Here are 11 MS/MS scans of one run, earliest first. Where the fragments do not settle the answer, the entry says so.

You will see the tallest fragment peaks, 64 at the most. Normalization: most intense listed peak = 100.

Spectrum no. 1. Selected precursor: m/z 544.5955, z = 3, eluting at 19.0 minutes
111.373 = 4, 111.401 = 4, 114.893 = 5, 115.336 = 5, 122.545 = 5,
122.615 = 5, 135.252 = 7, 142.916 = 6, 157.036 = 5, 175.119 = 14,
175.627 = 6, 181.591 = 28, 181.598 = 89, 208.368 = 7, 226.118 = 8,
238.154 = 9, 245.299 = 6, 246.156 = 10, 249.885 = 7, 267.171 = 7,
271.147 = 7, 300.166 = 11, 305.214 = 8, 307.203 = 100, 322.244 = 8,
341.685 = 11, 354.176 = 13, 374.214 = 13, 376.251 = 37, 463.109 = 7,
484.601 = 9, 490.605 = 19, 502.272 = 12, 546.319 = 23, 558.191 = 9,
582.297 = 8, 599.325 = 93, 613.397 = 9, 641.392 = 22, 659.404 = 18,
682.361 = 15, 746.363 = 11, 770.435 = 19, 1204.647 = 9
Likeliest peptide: [+304.2071]-AST[+79.9663]IEM[+15.9949]PQQAR
How sure: toss-up, 55%
Other candidates: [+304.2071]-AS[+79.9663]TIEM[+15.9949]PQQAR - toss-up, 40%
The doubt is over which residue is modified.
Neutral mass: 1630.765 Da
Explained peaks (best match): 175.119 [y1]; 246.156 [y2]; 300.166 [y5++]; 305.214 [intact tag]; 354.176 [internal PQQ]; 374.214 [y3]; 376.251 [b1]; 502.272 [y4]; 546.319 [b3-H3PO4]; 582.297 [y5-NH3]; 599.325 [y5]; 659.404 [b4-H3PO4]; 682.361 [y6-CH4SO]; 746.363 [y6]

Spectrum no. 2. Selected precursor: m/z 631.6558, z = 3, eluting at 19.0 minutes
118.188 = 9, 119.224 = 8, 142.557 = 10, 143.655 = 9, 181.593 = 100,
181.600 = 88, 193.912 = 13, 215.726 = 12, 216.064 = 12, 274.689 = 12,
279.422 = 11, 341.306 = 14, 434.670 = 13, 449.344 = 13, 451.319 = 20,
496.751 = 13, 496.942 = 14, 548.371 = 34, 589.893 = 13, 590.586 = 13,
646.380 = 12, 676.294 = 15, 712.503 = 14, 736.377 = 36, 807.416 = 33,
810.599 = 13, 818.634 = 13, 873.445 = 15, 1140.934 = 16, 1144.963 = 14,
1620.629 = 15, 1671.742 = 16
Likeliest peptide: [+304.2071]-ASSEGAQGSVS[+79.9663]PK[+304.2071]
How sure: likely, 80%
Other candidates: [+304.2071]-ASSEGAQGS[+79.9663]VSPK[+304.2071] - long shot, 10%
The doubt is over which residue is modified.
Neutral mass: 1891.946 Da
Explained peaks (best match): 274.689 [y2++]; 451.319 [y1]; 548.371 [y2]; 736.377 [b5]; 807.416 [b6]

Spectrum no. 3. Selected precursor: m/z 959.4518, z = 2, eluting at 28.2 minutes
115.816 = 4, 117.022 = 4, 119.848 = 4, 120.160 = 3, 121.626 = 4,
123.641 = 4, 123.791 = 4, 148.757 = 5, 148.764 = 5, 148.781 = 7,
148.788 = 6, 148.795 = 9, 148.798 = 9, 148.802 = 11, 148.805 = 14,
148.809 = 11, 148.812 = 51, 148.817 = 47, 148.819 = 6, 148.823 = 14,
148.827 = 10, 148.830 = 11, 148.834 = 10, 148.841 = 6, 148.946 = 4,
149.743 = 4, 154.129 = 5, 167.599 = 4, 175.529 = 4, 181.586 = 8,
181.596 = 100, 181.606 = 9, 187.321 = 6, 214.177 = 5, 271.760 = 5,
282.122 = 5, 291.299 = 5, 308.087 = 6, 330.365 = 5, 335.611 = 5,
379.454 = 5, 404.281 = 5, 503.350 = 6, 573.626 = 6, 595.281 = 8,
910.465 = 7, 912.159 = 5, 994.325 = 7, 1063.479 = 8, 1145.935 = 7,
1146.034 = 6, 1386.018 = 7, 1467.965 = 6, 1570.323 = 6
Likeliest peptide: [+304.2071]-VVANS[+79.9663]PANADYQER
How sure: very likely, 90%
PTMs: a TMTpro tag on the N-terminus and phosphorylation on S5
Backbone bonds with an ion: 4 of 13
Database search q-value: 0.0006
Neutral mass: 1916.889 Da
Stretches of unproven order: A3-S5, P6-D10, Y11-R14
Explained peaks: 404.281 [b1]; 503.350 [b2]; 595.281 [y4]; 910.465 [parent-H3PO4++]; 1063.479 [y9]

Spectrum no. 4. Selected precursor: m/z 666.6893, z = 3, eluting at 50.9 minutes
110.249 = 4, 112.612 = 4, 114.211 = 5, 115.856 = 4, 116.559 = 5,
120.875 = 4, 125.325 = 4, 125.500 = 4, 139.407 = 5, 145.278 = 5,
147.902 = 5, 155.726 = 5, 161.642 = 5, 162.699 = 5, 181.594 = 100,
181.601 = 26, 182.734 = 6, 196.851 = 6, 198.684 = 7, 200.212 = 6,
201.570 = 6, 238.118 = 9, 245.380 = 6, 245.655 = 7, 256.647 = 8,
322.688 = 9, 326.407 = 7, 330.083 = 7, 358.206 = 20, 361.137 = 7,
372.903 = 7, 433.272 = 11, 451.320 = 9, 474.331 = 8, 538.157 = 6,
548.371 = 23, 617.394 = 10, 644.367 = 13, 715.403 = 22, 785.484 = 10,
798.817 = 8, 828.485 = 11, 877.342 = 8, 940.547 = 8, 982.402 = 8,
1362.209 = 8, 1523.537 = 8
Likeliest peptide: [+304.2071]-GAPNALAESPAS[+79.9663]PK[+304.2071]
How sure: very likely, 90%
Other candidates: [+304.2071]-GAPNALAES[+79.9663]PASPK[+304.2071] - long shot, 5%
The doubt is over which residue is modified.
PTMs: a TMTpro tag on the N-terminus, phosphorylation on S12 and a TMTpro tag on K14
Backbone bonds with an ion: 6 of 13
Neutral mass: 1997.046 Da
Stretches of unproven order: G1-A2, P3-N4, A7-S12
Explained peaks (best match): 433.272 [b2]; 451.320 [y1]; 548.371 [y2]; 617.394 [y3-H3PO4]; 644.367 [b4]; 715.403 [b5]; 785.484 [y5-H3PO4]; 828.485 [b6]

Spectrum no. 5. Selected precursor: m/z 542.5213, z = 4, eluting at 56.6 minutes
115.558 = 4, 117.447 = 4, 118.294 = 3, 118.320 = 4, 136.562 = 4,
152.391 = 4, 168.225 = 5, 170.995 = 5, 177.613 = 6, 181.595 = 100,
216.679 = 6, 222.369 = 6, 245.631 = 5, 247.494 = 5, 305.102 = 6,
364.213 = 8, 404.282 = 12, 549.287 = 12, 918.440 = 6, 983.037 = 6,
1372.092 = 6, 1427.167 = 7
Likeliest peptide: [+304.2071]-VPS[+79.9663]DSSLGTPDGRPELR
How sure: long shot, 25%
Other candidates: [+304.2071]-VPSDS[+79.9663]SLGTPDGRPELR - long shot, 20%; [+304.2071]-VPSDSS[+79.9663]LGTPDGRPELR - long shot, 15%
The doubt is over which residue is modified.
Neutral mass: 2166.056 Da
Explained peaks (best match): 364.213 [y6++]; 404.282 [b1]; 549.287 [y10++]

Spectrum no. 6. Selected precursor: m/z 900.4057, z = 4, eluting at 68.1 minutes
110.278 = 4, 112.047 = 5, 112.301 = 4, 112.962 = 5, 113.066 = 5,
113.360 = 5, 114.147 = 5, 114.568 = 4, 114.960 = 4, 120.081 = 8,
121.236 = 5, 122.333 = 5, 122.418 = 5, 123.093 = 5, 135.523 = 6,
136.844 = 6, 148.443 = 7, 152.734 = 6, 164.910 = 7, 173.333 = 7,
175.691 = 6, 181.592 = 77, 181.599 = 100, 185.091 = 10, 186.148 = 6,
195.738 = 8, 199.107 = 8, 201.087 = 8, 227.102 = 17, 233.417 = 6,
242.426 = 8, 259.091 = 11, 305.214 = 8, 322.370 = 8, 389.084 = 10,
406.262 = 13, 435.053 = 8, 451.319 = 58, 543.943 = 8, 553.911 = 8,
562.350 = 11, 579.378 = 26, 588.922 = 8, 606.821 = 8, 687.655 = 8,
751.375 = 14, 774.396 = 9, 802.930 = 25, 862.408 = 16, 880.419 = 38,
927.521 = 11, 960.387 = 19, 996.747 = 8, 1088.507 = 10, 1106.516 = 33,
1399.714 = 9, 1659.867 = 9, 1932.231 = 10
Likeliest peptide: [+304.2071]-TSEEEPEPS[+79.9663]VSENEEVDAEEANSFQK[+304.2071]
How sure: toss-up, 50%
Other candidates: [+304.2071]-TSEEEPEPSVS[+79.9663]ENEEVDAEEANSFQK[+304.2071] - long shot, 35%
The doubt is over which residue is modified.
Neutral mass: 3597.594 Da
Explained peaks (best match): 120.081 [Imm-F]; 305.214 [intact tag]; 406.262 [b1]; 451.319 [y1]; 562.350 [y2-NH3]; 579.378 [y2]; 751.375 [b4]; 862.408 [b5-H2O]; 880.419 [b5]; 927.521 [y5]; 1088.507 [b7-H2O]; 1106.516 [b7]

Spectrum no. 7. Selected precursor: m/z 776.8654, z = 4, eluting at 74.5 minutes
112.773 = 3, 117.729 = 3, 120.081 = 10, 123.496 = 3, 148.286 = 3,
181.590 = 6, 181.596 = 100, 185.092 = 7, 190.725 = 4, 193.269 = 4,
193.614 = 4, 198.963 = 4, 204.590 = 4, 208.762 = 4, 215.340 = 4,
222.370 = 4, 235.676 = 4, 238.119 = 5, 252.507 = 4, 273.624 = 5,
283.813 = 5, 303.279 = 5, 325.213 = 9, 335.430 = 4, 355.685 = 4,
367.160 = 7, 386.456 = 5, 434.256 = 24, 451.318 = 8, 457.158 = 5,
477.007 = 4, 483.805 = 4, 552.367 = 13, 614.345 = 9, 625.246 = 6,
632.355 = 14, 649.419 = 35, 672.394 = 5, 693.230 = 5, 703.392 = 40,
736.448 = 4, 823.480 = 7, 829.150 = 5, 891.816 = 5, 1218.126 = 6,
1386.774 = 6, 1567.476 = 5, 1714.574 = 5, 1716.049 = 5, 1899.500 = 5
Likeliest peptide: [+304.2071]-EPTAPAS[+79.9663]EEEFGTTTDFSSSPTK[+304.2071]
How sure: long shot, 30%
Other candidates: [+304.2071]-EPTAPASEEEFGTTTDFS[+79.9663]SSPTK[+304.2071] - long shot, 25%; [+304.2071]-EPTAPASEEEFGTT[+79.9663]TDFSSSPTK[+304.2071] - long shot, 10%; [+304.2071]-EPTAPASEEEFGT[+79.9663]TTDFSSSPTK[+304.2071] - long shot, 10%
The doubt is over which residue is modified.
Neutral mass: 3103.432 Da
Explained peaks (best match): 120.081 [Imm-F]; 325.213 [y3++]; 434.256 [b1]; 451.318 [y1]; 552.367 [y2]; 614.345 [b3-H2O]; 632.355 [b3]; 649.419 [y3]; 703.392 [b4]; 736.448 [y4]; 823.480 [y5]

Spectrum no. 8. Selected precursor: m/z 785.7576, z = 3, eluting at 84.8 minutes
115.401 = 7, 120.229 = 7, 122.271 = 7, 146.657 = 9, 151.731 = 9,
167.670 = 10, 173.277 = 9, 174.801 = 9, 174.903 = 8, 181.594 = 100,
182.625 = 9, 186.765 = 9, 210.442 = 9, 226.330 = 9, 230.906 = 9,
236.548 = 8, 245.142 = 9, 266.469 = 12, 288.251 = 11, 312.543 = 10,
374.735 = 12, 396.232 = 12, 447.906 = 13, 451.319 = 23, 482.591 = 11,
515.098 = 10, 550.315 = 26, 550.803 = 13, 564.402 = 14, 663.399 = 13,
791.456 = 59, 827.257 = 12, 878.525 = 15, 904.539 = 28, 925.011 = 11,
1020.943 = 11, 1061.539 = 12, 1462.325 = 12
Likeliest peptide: [+304.2071]-TGSLQLSSTSIGTSS[+79.9663]LK[+304.2071]
How sure: toss-up, 40%
Other candidates: [+304.2071]-TGSLQLSSTSIGTS[+79.9663]SLK[+304.2071] - long shot, 25%; [+304.2071]-TGSLQLSSTSIGT[+79.9663]SSLK[+304.2071] - long shot, 15%
The doubt is over which residue is modified.
Neutral mass: 2354.251 Da
Explained peaks (best match): 451.319 [y1]; 550.315 [b3]; 564.402 [y2]; 663.399 [b4]; 791.456 [b5]; 878.525 [y6-H3PO4]; 904.539 [b6]

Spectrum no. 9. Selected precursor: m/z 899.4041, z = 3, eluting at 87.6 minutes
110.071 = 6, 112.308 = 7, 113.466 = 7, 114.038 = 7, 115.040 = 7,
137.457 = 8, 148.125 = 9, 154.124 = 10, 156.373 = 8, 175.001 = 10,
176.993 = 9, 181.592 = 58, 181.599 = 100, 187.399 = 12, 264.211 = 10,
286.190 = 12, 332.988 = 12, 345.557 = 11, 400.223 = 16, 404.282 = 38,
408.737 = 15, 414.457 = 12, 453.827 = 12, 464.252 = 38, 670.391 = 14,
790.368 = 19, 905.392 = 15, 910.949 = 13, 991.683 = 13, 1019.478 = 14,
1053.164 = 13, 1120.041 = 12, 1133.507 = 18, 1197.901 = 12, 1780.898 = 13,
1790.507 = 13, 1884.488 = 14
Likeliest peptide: [+304.2071]-VWTS[+79.9663]GQVEEYDLDADDINSR
How sure: long shot, 25%
Other candidates: [+304.2071]-VWT[+79.9663]SGQVEEYDLDADDINSR - long shot, 20%; [+304.2071]-VWTSGQVEEY[+79.9663]DLDADDINSR - long shot, 15%
The doubt is over which residue is modified.
Neutral mass: 2695.190 Da
Explained peaks (best match): 404.282 [b1]; 790.368 [y7]; 905.392 [y8]; 1133.507 [y10]

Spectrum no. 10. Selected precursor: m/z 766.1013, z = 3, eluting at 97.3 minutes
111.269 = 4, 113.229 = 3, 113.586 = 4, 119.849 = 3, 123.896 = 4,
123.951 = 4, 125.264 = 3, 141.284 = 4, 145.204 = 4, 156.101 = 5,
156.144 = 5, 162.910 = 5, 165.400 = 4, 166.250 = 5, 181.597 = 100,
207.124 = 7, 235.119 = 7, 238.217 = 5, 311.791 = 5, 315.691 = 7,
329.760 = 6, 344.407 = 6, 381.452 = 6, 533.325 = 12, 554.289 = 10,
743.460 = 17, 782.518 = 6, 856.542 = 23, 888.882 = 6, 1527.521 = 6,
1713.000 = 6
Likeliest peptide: [+304.2071]-EVPLLPHVPPTS[+79.9663]PPK[+304.2071]
How sure: likely, 80%
Other candidates: [+304.2071]-EVPLLPHVPPT[+79.9663]SPPK[+304.2071] - long shot, 10%
The doubt is over which residue is modified.
Neutral mass: 2295.282 Da
Explained peaks (best match): 533.325 [b2]; 554.289 [y7++]; 743.460 [b4]; 856.542 [b5]

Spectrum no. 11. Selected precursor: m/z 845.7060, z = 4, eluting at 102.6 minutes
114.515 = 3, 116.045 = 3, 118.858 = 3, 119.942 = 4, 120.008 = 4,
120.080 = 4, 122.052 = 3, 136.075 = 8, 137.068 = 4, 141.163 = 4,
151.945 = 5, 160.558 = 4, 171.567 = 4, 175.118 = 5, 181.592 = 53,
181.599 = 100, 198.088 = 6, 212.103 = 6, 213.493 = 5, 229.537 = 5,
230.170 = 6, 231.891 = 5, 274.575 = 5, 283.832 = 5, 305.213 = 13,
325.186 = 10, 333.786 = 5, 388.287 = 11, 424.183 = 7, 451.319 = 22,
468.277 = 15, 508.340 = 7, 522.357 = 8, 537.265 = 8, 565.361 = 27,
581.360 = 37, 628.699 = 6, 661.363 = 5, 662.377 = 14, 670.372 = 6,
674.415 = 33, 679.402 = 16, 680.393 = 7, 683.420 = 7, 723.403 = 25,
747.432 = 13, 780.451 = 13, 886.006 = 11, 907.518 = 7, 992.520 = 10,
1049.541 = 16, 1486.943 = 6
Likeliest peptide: [+304.2071]-YLPS[+79.9663]PAK[+304.2071]PDPNLYNTLDLNGGK[+304.2071]
How sure: near certain, 99%
PTMs: a TMTpro tag on the N-terminus, phosphorylation on S4, a TMTpro tag on K7 and a TMTpro tag on K22
Backbone bonds with an ion: 8 of 21
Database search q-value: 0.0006
Neutral mass: 3378.795 Da
Stretches of unproven order: P3-K7, P8-L16, D17-L18
Explained peaks: 136.075 [Imm-Y]; 212.103 [internal PN]; 305.213 [intact tag]; 325.186 [internal PNL]; 424.183 [internal PDPN]; 451.319 [y1]; 468.277 [b1]; 508.340 [y2]; 537.265 [internal PDPNL]; 565.361 [y3]; 581.360 [b2]; 662.377 [y4-NH3]; 674.415 [b7-H3PO4++]; 679.402 [y4]; 723.403 [b7++]; 747.432 [b4-H3PO4]; 780.451 [b9-H3PO4++]; 886.006 [b11-H3PO4++]; 907.518 [y6]

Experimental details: Organism: Mus musculus. Experimental condition: strain: Collaborative Cross strains (mixed in multiplex); material: heart; treatment: fasted 6 hours; extract: Fe-NTA phosphopeptide enrichment; multiplexed samples: male and female mice of 58 Collaborative Cross strains plus pooled reference. Protein digestion was performed with trypsin. Method used for fragmentation: HCD.